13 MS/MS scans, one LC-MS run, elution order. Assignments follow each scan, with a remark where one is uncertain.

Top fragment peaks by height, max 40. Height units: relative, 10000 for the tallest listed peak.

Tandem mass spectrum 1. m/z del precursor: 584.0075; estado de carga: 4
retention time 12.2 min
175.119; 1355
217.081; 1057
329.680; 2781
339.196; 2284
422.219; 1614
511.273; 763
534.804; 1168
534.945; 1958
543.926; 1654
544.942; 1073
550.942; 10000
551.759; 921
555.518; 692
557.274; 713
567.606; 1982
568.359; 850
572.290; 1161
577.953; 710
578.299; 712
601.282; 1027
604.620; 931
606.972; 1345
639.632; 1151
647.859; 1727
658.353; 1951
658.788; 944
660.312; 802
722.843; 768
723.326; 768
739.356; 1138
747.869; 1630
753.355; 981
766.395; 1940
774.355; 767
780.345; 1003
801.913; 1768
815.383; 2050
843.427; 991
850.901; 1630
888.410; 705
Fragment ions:
  658.353 y5+
  329.680 y5++
  888.410 y7+
  601.282 b10++
  658.788 b11++
  339.196 b6-H3PO4++
Best candidate: RPRPST(ph)PAEEDEDDPEREK (fair); or RPRPS(ph)TPAEEDEDDPEREK (speculative)
The site of the modification is ambiguous.

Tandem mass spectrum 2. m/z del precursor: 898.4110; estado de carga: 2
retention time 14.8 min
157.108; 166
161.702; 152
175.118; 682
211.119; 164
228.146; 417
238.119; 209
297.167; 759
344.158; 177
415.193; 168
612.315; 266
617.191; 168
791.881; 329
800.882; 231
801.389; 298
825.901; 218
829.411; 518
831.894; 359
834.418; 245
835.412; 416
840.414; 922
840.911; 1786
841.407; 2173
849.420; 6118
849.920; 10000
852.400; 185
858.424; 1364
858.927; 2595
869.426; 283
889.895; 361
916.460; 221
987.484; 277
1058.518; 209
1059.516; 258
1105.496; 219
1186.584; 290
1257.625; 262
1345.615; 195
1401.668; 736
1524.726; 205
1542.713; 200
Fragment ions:
  175.118 y1+
  829.411 y9+
  916.460 y10+
  987.484 y11+
  1058.518 y12+
  1186.584 y14+
  1257.625 y15+
  1401.668 y17+
  228.146 b2+
  157.108 y1-H2O+
  344.158 y3-NH3+
  415.193 y4-NH3+
  211.119 b2-NH3+
  297.167 b3-H3PO4+
  869.426 b11-H3PO4+
  849.420 precursor-H3PO4++
  889.895 precursor-NH3++
  849.920 precursor-H3PO4++ isotope
  1059.516 y12+ isotope
Best candidate: RAS(ph)GSAGAAASPSAAAAGER (good)

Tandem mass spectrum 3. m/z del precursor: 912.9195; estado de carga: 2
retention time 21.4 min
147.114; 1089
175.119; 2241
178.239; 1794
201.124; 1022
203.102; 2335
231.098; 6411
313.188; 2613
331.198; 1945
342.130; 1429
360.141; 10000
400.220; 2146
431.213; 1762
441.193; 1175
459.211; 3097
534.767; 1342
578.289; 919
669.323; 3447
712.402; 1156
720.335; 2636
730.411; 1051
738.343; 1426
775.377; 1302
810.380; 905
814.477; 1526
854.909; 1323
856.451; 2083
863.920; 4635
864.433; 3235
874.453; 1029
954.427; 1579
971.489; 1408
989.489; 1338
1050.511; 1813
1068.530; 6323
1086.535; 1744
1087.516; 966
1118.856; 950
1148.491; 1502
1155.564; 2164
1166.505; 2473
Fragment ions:
  147.114 y1+
  331.198 y3+
  810.380 y7+
  954.427 y9+
  1166.505 y11+
  231.098 b2+
  360.141 b3+
  459.211 b4+
  313.188 y3-H2O+
  400.220 y4-H3PO4+
  712.402 y7-H3PO4+
  856.451 y9-H3PO4+
  971.489 y10-H3PO4+
  1068.530 y11-H3PO4+
  1148.491 y11-H2O+
  534.767 y11-H3PO4++
  1155.564 y12-H3PO4+
  578.289 y12-H3PO4++
  342.130 b3-H2O+
  441.193 b4-H2O+
  203.102 a2+
  431.213 a4+
  863.920 precursor-H3PO4++
  201.124 internal LS
Best candidate: TEEVLSPDGSPSKS(ph)PSK (good)

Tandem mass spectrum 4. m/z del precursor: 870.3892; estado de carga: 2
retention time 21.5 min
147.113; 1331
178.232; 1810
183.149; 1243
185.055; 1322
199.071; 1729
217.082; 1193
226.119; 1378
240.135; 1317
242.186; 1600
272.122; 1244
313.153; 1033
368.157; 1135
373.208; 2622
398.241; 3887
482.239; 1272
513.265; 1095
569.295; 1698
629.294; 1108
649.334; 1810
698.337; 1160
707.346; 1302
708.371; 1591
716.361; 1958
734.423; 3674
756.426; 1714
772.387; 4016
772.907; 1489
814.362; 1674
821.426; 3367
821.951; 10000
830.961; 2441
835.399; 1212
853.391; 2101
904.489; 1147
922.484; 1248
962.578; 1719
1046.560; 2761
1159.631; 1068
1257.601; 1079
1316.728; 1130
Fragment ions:
  147.113 y1+
  373.208 y3+
  756.426 y7+
  513.265 y5-H2O+
  922.484 y9-H3PO4+
  1257.601 y12-H3PO4+
  629.294 y12-H3PO4++
  183.149 a2+
Best candidate: LPSSPAS(ph)PS(ph)PKGTPEK (fair)
Probably mixed in: GGTPPQQQQQQQQQPGASPPAAPGPK (3+, m/z 870.10): b4+ 313.153, y4+ 398.241, y8+ 734.423, y12+ 1046.560

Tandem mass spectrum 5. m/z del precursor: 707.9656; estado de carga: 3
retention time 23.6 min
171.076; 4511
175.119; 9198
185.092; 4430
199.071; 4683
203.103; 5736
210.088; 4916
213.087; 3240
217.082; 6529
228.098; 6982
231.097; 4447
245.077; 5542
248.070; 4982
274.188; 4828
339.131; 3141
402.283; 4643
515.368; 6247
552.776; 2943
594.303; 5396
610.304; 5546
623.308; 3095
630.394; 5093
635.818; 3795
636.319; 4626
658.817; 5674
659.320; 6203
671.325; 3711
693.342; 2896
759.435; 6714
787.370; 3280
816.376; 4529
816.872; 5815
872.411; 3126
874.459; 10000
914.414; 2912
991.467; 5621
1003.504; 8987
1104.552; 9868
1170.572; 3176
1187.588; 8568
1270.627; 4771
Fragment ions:
  175.119 y1+
  274.188 y2+
  402.283 y3+
  515.368 y4+
  630.394 y5+
  759.435 y6+
  874.459 y7+
  1003.504 y8+
  1104.552 y9+
  552.776 y9++
  1187.588 y10-H2O+
  594.303 y10-H2O++
  228.098 b3-H2O+
  185.092 internal TT-H2O
  203.103 internal TT
  213.087 internal TE-H2O
  217.082 internal ED-CO
  231.097 internal TE
  245.077 internal ED
Best candidate: GSTES(ph)C(cam)NTTTEDEDLKVR (speculative); or GSTESC(cam)NTT(ph)TEDEDLKVR (speculative); or GS(ph)TESC(cam)NTTTEDEDLKVR (speculative); or GST(ph)ESC(cam)NTTTEDEDLKVR (speculative)
The site of the modification is ambiguous.

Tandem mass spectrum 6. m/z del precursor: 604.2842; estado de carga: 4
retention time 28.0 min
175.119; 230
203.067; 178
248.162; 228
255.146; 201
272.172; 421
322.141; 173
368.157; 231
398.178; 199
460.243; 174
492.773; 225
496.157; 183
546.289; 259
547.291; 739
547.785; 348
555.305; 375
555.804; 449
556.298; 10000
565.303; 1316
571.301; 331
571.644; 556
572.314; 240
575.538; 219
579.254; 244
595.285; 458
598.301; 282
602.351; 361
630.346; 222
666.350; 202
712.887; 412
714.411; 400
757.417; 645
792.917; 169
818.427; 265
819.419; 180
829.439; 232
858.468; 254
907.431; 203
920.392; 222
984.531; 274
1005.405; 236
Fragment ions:
  248.162 y2+
  630.346 y6+
  984.531 y9+
  492.773 y9++
  712.887 y13++
  368.157 b3+
  579.254 b5+
  556.298 y5-NH3+
Best candidate: HTEPNETT(ph)PLTEPEKGPVETK (fair); or HTEPNET(ph)TPLTEPEKGPVETK (speculative)
The site of the modification is ambiguous.

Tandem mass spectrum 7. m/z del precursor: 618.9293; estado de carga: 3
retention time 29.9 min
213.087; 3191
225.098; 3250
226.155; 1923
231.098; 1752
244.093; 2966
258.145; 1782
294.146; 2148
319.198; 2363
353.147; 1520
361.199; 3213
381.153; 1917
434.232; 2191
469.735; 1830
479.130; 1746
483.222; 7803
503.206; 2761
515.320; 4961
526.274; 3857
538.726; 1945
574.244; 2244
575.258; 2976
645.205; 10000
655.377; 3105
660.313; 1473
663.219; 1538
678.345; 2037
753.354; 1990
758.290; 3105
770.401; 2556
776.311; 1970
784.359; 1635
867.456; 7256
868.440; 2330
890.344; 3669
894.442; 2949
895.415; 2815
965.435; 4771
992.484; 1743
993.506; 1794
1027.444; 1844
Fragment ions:
  319.198 y3+
  515.320 y5+
  753.354 y7+
  965.435 y9+
  483.222 y9++
  225.098 b2+
  479.130 b4+
  663.219 b6+
  890.344 b8+
  655.377 y7-H3PO4+
  770.401 y8-H3PO4+
  867.456 y9-H3PO4+
  434.232 y9-H3PO4++
  381.153 b4-H3PO4+
  645.205 b6-H2O+
  758.290 b7-H2O+
  213.087 internal PD
Best candidate: SHSS(ph)PSLNPDAS(ph)PVTAK (fair); or SHS(ph)SPSLNPDAS(ph)PVTAK (speculative)
The site of the modification is ambiguous.

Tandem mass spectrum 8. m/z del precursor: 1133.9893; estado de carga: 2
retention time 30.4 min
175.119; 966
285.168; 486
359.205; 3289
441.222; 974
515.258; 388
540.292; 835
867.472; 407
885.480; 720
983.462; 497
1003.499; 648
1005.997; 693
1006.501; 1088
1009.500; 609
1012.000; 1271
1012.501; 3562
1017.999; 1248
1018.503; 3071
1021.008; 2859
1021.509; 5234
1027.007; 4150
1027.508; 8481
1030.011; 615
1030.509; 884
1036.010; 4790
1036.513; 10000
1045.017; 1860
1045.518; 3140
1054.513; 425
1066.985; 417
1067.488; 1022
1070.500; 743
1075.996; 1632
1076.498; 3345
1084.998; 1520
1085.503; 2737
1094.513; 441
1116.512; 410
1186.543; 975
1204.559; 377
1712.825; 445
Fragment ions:
  175.119 y1+
  359.205 y3+
  983.462 y9+
  285.168 b2+
  515.258 y5-H3PO4+
  885.480 y9-H3PO4+
  441.222 b4-H3PO4+
  540.292 b5-H3PO4+
  1186.543 b11-H3PO4+
  1084.998 precursor-H3PO4++
  1085.503 precursor-H3PO4++ isotope
Best candidate: RQSS(ph)VTSQSQDVASLSS(ph)PSR (speculative); or RQS(ph)SVTSQSQDVASLSS(ph)PSR (speculative); or RQSS(ph)VTSQSQDVASLS(ph)SPSR (speculative); or RQSSVTS(ph)QSQDVASLSS(ph)PSR (speculative)
The site of the modification is ambiguous.

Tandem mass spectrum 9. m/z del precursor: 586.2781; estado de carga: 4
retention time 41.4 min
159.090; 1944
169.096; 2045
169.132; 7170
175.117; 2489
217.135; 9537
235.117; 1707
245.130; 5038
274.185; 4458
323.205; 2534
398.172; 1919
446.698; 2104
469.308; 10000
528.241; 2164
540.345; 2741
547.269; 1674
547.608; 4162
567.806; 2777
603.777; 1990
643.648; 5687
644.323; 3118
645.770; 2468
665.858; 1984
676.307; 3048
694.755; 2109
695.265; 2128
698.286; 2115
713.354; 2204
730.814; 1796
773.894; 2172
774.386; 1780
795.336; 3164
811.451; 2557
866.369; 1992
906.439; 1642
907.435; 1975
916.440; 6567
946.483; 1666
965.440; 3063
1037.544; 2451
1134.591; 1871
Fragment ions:
  469.308 y4+
  540.345 y5+
  811.451 y8+
  1037.544 y10+
  567.806 y11++
  965.440 y17++
  676.307 y18+++
  245.130 b2+
  916.440 y17-H3PO4++
  217.135 a2+
  323.205 internal PPK
Best candidate: IMAPPERDMS(ph)PPEGDVAPPKK (good)

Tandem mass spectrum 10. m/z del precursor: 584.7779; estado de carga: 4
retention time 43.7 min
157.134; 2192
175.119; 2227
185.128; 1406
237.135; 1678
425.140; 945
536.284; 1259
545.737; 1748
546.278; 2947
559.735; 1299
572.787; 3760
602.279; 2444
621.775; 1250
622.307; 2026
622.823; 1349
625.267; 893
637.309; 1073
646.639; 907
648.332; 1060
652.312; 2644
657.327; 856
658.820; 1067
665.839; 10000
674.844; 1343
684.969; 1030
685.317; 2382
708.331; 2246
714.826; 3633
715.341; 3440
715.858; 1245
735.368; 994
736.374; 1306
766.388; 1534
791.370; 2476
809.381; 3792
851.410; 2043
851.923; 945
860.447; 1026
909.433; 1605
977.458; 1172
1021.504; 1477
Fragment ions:
  175.119 y1+
  621.775 y9++
  714.826 y11++
  684.969 y17+++
  185.128 b2+
  536.284 b5+
  708.331 b7+
  809.381 b8+
  851.410 y7-H3PO4+
  572.787 y9-H3PO4++
  665.839 y11-H3PO4++
  851.923 y15-H3PO4++
  909.433 y16-H3PO4++
  791.370 b8-H2O+
  157.134 a2+
  237.135 internal VH
  425.140 internal HDGD
Best candidate: ALVHDGDTVSVHRPS(ph)FYAER (firm)

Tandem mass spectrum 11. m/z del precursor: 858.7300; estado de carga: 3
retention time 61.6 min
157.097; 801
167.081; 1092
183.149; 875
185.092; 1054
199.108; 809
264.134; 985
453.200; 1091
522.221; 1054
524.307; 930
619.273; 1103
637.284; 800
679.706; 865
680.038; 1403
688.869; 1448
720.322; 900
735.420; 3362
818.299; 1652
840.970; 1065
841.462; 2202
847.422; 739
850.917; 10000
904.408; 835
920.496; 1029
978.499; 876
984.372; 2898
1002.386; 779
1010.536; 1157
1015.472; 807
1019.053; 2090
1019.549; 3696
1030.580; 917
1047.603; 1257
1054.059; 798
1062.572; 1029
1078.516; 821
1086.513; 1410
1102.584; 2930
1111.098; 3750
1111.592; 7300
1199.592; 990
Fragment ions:
  1015.472 b9+
  1086.513 b10+
  1199.592 b11+
  1078.516 y11-H3PO4+
Best candidate: LSELDDRADALQAGASQFETS(ph)AAK (speculative); or LSELDDRADALQAGAS(ph)QFETSAAK (speculative); or LSELDDRADALQAGASQFET(ph)SAAK (speculative)
The site of the modification is ambiguous.

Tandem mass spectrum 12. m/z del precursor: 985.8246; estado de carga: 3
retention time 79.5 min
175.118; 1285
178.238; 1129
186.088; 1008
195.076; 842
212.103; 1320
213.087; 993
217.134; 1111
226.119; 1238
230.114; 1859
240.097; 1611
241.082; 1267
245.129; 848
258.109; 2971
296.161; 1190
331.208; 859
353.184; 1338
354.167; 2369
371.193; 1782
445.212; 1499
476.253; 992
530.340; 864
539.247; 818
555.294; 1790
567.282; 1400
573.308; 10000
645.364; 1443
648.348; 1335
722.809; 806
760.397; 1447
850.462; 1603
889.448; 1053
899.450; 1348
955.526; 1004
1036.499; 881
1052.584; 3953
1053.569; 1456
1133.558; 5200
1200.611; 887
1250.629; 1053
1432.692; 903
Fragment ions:
  476.253 y4+
  573.308 y5+
  955.526 y9+
  1052.584 y10+
  899.450 y16++
  1200.611 y22++
  258.109 b2+
  371.193 b3+
  555.294 y5-H2O+
  850.462 y16-H3PO4++
  240.097 b2-H2O+
  241.082 b2-NH3+
  353.184 b3-H2O+
  354.167 b3-NH3+
  539.247 b5-NH3+
  230.114 a2+
  186.088 internal AN
  213.087 internal PD
  296.161 internal PPT
Best candidate: QELANSSDVTLPDRPLS(ph)PPLTAPPTMK (good)

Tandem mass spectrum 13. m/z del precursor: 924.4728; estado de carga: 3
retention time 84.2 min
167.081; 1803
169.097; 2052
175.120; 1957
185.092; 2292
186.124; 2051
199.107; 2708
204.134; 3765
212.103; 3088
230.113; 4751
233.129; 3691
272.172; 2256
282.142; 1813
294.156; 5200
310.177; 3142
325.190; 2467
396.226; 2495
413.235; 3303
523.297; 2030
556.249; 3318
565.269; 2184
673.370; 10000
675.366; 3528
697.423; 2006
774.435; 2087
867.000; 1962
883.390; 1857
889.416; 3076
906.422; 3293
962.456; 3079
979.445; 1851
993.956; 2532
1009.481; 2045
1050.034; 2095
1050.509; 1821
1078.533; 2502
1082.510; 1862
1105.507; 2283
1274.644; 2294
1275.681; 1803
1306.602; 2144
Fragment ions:
  673.370 y6+
  294.156 b3+
  556.249 b5+
  1050.034 b18++
  1078.533 b10-H3PO4+
  325.190 internal IPN
  396.226 internal PNLA
Best candidate: VGHFDPVTRS(ph)PLTQEQLIPNLAMK (tentative); or VGHFDPVTRSPLT(ph)QEQLIPNLAMK (speculative); or VGHFDPVT(ph)RSPLTQEQLIPNLAMK (speculative)
The site of the modification is ambiguous.

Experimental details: The sample is from Mus musculus. Sample details: strain: C57; material: sensorimotor cortex homogenate; treatment: monomeric alpha-synuclein (control); time: 3 months post-injection; extract: phosphopeptide enrichment (PolyMAC). The sample was digested using trypsin. The mass spectrometer used was Orbitrap Fusion Lumos, with HCD as the fragmentation method.